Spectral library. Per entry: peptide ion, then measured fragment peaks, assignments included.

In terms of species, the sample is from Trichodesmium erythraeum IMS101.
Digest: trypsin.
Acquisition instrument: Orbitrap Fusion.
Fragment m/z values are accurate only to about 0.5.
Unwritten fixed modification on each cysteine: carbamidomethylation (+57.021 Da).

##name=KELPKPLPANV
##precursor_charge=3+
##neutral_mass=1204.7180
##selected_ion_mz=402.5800
m/z|RelativeIntensity|assignment
128.84|72|
129.16|81|
130.25|54|
136.01|51|
141.06|54|
146.98|37|
152.06|50|
169.08|60|
171.05|54|
173.06|43|
175.09|61|
181.06|34|
183.09|42|
197.14|41|
198.01|40|
211.02|36|
224.10|29|
226.13|55|
237.93|29|
240.11|78|
241.02|54|
244.07|27|
254.08|35|
258.06|32|b(2)
283.07|37|
284.04|42|
294.12|41|
303.00|31|y(3)
305.93|27|
321.16|51|
321.99|30|
323.86|27|
325.97|38|
336.09|43|
337.83|39|
339.18|49|
340.13|35|
347.07|57|
347.57|31|b(6)(2+)
353.17|69|
354.09|35|
355.07|31|
355.76|33|
367.16|67|
371.23|100|b(3)
372.18|30|b(3) isotope
381.10|31|
384.04|31|
393.06|32|
395.18|75|
404.67|37|
409.14|52|
436.20|98|
437.21|46|
451.07|34|
462.20|29|
468.21|31|b(4)
507.16|53|
549.30|29|
596.22|42|
597.37|29|
599.21|31|
703.31|38|
817.44|33|
Confidence in the match: 95%

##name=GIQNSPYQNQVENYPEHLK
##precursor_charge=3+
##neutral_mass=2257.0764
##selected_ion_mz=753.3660
m/z|RelativeIntensity|assignment
130.10|14|y(1)-17
136.07|26|Imm-Y
143.11|52|a(2)
226.00|20|
233.07|19|
243.11|20|y(2)-17
244.02|22|
312.09|26|y(5)(2+)
313.14|14|
365.15|17|
389.14|30|
397.22|36|y(3)
445.23|14|
477.15|18|
500.11|20|b(5)
503.27|15|
518.92|14|
527.19|17|
528.22|16|
554.04|14|
556.66|14|
557.57|21|
573.20|20|
577.41|19|
590.18|15|
594.09|15|
596.66|15|
598.67|18|
599.18|24|
602.19|14|
612.80|19|
614.23|15|
618.22|14|
623.26|100|y(5)
623.75|25|
624.23|29|
625.26|15|
682.05|34|
688.20|16|
690.09|42|
700.28|21|
718.23|17|
736.21|14|
745.79|20|
786.31|26|y(6)
787.38|24|
814.33|19|
872.36|15|
879.89|17|y(14)(2+)
880.39|16|
900.07|14|
900.44|17|y(7)
901.26|21|
973.34|14|
1011.44|16|y(8)-18
1012.44|22|y(8)-17
1029.42|41|y(8)
1030.38|20|y(8) isotope
1090.42|16|
1128.41|36|y(9)
1129.44|28|y(9) isotope
1178.54|19|
1256.48|20|y(10)
1370.51|14|y(11)
Confidence in the match: 99%

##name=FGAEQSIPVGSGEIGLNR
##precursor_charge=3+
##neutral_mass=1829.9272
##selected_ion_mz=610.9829
m/z|RelativeIntensity|assignment
128.86|10|
147.04|7|
159.03|8|
169.08|16|
173.15|9|
174.95|14|y(1)
177.03|15|a(2)
197.10|9|
198.03|10|
200.04|8|
201.03|9|
221.04|17|
222.01|9|
227.06|8|
233.09|9|
254.04|7|
258.12|11|
276.05|8|b(3)
280.97|10|
282.05|9|
285.00|20|
299.00|8|
328.07|8|
354.98|100|
355.97|42|
398.10|8|
401.00|8|
405.13|7|b(4)
410.12|8|
416.03|17|
441.14|8|y(4)-18
448.06|7|
457.14|8|
458.16|12|
459.20|32|y(4)
484.14|8|
503.11|9|
510.01|8|
527.16|9|
533.12|9|b(5)
540.22|10|
541.13|10|
549.71|11|y(11)(2+)
557.38|7|
572.27|27|y(5)
577.77|8|
580.31|8|
671.21|9|
715.25|10|b(7)-18 or b(15)(2+)
733.28|9|b(7)
758.36|14|y(7)
769.71|9|
771.79|8|b(16)(2+)
813.27|12|b(8)-17
813.83|16|y(16)(2+)
814.34|7|
845.39|10|y(8)
893.33|9|
902.34|54|y(9)
903.38|17|y(9) isotope
1001.36|12|y(10)
1002.47|10|
1098.51|22|y(11)
1099.47|12|y(11) isotope
Confidence in the match: 99%